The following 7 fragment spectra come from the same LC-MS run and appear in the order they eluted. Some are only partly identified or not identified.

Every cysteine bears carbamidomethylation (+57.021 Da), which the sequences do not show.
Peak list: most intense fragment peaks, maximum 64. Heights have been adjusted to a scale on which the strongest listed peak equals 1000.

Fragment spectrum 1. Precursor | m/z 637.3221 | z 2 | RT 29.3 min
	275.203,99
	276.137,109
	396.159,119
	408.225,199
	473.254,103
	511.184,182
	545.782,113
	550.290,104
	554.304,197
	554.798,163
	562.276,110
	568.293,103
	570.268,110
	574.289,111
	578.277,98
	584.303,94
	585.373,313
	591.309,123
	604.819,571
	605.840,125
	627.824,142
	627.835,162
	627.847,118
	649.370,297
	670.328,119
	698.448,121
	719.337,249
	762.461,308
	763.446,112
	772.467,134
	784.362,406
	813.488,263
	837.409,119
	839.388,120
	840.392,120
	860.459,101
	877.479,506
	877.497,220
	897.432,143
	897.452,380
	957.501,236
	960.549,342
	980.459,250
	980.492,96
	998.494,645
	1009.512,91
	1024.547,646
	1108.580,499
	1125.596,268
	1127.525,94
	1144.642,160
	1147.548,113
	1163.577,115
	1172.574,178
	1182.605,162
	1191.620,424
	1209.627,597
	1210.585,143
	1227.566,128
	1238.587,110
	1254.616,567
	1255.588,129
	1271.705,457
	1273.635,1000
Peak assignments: 408.225 y3+, 670.328 y5+, 784.362 y6+, 897.452 y7+, 998.494 y8+, 276.137 b2+, 719.337 b6+, 980.459 b8+, 1127.525 b9+, 980.492 y8-H2O+, 1108.580 y9-H2O+, 554.798 y9-H2O++, 1273.635 precursor+
Candidate: M[+15.9949]KTINDFNFK
Estimated probability: 0.99
Also possible: none
Modified residues: oxidation on M1
Chemical formula: C57H88N14O17S
Calculated monoisotopic mass: 1272.6173 Da
Explained intensity: 29%
Observed mass: 1272.630 Da
Likely interfering peptide: M[+15.9949]TFDINM[+15.9949]IKK (2+, m/z 636.82): 396.159 b3+, 511.184 b4+, 649.370 y5+, 762.461 y6+, 877.479 y7+, 1024.547 y8+, 1125.596 y9+

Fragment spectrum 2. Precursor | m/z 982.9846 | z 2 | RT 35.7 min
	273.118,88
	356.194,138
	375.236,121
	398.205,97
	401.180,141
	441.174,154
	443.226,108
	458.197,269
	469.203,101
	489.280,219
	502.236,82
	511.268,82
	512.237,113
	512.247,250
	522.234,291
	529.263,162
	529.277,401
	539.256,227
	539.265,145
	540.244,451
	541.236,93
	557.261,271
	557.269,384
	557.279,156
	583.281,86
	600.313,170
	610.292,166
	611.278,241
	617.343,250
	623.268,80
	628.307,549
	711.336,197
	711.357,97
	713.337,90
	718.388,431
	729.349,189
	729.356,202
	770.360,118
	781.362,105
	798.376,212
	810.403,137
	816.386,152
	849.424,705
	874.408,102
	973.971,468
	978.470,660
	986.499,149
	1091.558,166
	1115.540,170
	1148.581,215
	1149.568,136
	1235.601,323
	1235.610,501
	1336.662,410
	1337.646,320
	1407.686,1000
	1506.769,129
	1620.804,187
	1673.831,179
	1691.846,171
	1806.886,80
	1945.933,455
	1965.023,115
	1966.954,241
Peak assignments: 375.236 y3+, 489.280 y4+, 617.343 y5+, 718.388 y6+, 849.424 y7+, 978.470 y8+, 1091.558 y9+, 1148.581 y10+, 1235.601 y11+, 1336.662 y12+, 1407.686 y13+, 1506.769 y14+, 1620.804 y16+, 1691.846 y17+, 273.118 b3+, 401.180 b5+, 458.197 b6+, 557.269 b7+, 628.307 b8+, 729.349 b9+, 816.386 b10+, 986.499 b12+, 1115.540 b13+, 600.313 y5-NH3+, 1673.831 y17-H2O+, 441.174 b6-NH3+, 539.256 b7-H2O+, 540.244 b7-NH3+, 610.292 b8-H2O+, 611.278 b8-NH3+, 711.336 b9-H2O+, 798.376 b10-H2O+, 529.277 a7+, 973.971 precursor-NH3++, 443.226 internal QNSI
Candidate: ASNAGGVATSGLEMTQNSIR as its M+1 isotope
Estimated probability: 0.90
Also possible: none
Modified residues: none
Chemical formula: C78H134N26O31S
Calculated monoisotopic mass: 1962.9429 Da
Explained intensity: 67%
Observed mass: 1963.955 Da (M+1 peak)

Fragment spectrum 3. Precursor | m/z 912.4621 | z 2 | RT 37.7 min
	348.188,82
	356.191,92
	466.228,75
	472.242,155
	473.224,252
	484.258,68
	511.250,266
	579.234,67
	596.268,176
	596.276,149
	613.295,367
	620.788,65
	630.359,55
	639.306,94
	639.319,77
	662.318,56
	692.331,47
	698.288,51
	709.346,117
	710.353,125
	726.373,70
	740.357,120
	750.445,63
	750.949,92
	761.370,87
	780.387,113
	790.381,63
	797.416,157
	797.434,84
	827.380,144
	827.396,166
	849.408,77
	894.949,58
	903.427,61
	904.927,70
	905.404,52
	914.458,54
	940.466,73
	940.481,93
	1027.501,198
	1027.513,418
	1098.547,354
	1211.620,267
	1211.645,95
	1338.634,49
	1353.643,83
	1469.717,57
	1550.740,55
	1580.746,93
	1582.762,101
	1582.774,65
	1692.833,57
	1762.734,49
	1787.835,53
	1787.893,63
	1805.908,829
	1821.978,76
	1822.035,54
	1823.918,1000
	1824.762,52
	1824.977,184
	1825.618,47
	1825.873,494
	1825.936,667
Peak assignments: 348.188 y3+, 511.250 y4+, 639.306 y5+, 740.357 y6+, 827.396 y7+, 940.481 y8+, 1027.501 y9+, 1098.547 y10+, 1211.620 y11+, 1582.774 y14+, 356.191 b3+, 484.258 b4+, 613.295 b5+, 726.373 b6+, 797.416 b7+, 662.318 y12-NH3++, 596.268 b5-NH3+, 709.346 b6-NH3+, 780.387 b7-NH3+, 1823.918 precursor+
Candidate: QINQELASLSTQYSNK
Estimated probability: 0.99
Also possible: none
Modified residues: none
Chemical formula: C77H126N22O29
Calculated monoisotopic mass: 1822.9061 Da
Explained intensity: 41%
Observed mass: 1822.910 Da

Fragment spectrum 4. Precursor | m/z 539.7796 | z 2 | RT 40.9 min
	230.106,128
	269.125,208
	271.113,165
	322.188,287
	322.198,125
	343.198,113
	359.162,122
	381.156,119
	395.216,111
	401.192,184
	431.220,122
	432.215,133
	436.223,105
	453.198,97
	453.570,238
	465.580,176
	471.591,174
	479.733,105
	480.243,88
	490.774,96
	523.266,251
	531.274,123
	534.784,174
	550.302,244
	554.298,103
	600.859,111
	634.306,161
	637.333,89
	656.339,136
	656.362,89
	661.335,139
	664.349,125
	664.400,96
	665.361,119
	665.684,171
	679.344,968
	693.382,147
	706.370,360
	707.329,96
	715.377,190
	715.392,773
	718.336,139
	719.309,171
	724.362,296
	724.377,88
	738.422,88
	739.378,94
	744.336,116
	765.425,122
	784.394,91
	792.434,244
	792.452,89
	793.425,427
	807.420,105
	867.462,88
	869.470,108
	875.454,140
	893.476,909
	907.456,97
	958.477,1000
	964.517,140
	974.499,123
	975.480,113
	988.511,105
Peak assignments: 550.302 y4+, 679.344 y5+, 792.434 y6+, 893.476 y7+, 964.517 y8+, 661.335 y5-H2O+, 875.454 y7-H2O+, 269.125 b3-H2O+, 531.274 precursor-NH3++
Candidate: NATIEDFIR
Estimated probability: 0.99
Also possible: none
Modified residues: none
Chemical formula: C47H75N13O16
Calculated monoisotopic mass: 1077.5455 Da
Explained intensity: 25%
Observed mass: 1077.545 Da

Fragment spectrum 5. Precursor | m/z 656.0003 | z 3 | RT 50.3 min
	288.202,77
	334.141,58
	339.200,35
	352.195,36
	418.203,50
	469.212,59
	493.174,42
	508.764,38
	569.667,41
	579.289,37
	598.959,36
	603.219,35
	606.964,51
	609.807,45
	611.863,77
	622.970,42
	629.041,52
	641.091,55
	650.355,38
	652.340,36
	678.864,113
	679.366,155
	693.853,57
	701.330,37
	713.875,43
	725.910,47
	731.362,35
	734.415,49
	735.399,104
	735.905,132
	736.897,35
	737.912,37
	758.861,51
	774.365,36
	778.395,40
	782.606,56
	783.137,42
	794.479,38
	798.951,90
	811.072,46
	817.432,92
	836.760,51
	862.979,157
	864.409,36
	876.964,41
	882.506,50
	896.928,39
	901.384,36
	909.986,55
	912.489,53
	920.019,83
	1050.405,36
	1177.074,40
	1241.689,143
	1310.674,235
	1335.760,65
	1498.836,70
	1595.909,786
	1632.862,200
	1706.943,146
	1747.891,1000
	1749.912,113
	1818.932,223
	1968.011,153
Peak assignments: 288.202 y2+, 1241.689 y10+, 678.864 y11++, 735.399 y12++, 1632.862 y13+, 1747.891 y14+, 1818.932 y15+, 334.141 b3+, 609.807 b10-H2O++, 679.366 y11++ isotope, 735.905 y12++ isotope
Candidate: FADYIDLIEREPTDLR
Estimated probability: 0.90
Also possible: none
Modified residues: none
Chemical formula: C88H136N22O29
Calculated monoisotopic mass: 1964.9844 Da
Explained intensity: 37%
Observed mass: 1964.979 Da

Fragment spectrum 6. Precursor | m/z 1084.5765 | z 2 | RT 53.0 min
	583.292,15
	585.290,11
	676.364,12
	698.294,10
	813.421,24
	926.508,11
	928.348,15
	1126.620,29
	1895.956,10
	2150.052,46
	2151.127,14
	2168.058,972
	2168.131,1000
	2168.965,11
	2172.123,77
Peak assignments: 583.292 y4+, 585.290 b6+, 2168.131 precursor+
Candidate: LGVEEGIKSPVTIFDICYK
Estimated probability: 0.60
Also possible: none
Observed mass: 2167.138 Da

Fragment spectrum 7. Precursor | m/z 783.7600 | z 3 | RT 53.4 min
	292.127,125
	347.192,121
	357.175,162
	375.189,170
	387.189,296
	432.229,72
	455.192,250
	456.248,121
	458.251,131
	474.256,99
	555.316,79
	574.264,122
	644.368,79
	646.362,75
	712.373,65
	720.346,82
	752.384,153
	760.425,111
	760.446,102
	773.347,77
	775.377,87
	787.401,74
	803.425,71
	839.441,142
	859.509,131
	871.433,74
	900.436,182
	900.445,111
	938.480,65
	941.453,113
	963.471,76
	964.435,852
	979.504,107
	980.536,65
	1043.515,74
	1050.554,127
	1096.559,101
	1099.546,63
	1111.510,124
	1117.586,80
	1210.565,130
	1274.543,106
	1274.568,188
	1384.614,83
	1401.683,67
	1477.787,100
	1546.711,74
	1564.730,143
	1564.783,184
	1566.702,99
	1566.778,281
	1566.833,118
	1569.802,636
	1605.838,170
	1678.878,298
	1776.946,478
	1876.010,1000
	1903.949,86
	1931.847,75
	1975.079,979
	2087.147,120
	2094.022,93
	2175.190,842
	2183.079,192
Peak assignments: 347.192 y3+, 752.384 y6+, 979.504 y8+, 1050.554 y9+, 646.362 y11++, 1477.787 y13+, 839.441 y15++, 1776.946 y16+, 1876.010 y17+, 1975.079 y18+, 2175.190 y20+, 375.189 b4+, 474.256 b5+, 357.175 b4-H2O+, 456.248 b5-H2O+, 555.316 b6-H2O+
Candidate: SSSIVVVAEGEKLANIYELAEK
Estimated probability: 0.99
Also possible: none
Modified residues: none
Chemical formula: C104H173N25O36
Calculated monoisotopic mass: 2348.2475 Da
Explained intensity: 40%
Observed mass: 2348.258 Da

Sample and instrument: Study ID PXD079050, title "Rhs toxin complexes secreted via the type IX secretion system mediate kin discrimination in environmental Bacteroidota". Organism(s): Chryseobacterium nematophagum. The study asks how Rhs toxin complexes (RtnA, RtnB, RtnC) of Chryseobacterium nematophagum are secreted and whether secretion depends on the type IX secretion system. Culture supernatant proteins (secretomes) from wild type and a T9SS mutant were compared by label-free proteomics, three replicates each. Sample conditions: material: culture supernatant (secreted proteins); time: overnight culture; extract: TCA precipitation. Peptides were generated by digestion with trypsin. The experiment used timsTOF HT as its mass spectrometer.